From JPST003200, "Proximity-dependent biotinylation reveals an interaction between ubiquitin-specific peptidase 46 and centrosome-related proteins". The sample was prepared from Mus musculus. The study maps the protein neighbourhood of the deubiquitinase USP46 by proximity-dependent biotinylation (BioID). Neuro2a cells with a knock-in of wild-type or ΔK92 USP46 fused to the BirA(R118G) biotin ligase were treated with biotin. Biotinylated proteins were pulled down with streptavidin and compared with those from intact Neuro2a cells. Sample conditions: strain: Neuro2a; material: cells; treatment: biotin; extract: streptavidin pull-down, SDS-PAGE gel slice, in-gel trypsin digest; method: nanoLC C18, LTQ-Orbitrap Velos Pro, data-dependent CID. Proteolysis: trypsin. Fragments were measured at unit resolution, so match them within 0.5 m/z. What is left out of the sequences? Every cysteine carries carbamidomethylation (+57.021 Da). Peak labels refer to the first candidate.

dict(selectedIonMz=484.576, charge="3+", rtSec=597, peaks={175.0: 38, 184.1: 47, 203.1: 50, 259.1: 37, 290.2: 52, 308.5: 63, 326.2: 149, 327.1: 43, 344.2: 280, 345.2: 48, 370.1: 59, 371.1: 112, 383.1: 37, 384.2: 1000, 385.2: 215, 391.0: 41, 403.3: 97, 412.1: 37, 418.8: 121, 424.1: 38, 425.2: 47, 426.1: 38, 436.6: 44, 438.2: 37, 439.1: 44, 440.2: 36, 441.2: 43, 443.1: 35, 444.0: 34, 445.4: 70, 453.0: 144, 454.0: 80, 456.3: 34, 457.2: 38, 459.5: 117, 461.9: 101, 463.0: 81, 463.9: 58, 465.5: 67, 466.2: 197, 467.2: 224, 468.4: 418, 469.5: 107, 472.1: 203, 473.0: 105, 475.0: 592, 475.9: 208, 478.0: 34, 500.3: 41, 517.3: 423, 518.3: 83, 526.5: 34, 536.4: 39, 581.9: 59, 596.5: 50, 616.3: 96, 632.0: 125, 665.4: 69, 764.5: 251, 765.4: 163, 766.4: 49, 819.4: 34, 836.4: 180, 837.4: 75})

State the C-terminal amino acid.
R, arginine.

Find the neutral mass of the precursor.
M = (m/z − 1.00728) × 3 = 1450.706 Da.

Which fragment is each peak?
y2 (290.2); y3 (403.3); y4 (517.3); y5 (616.3); y6^2 (344.2); y8^2 (445.4); y11^2 (596.5); b6^2 (326.2); b8 (836.4); b8^2 (418.8); b9^2 (468.4); b11^2 (581.9); b8-17 (819.4); b9-18^2 (459.5); y4 iso1 (518.3); b8 iso1 (837.4)

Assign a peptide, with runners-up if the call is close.
LFNTSSDAVNLDR [0.99]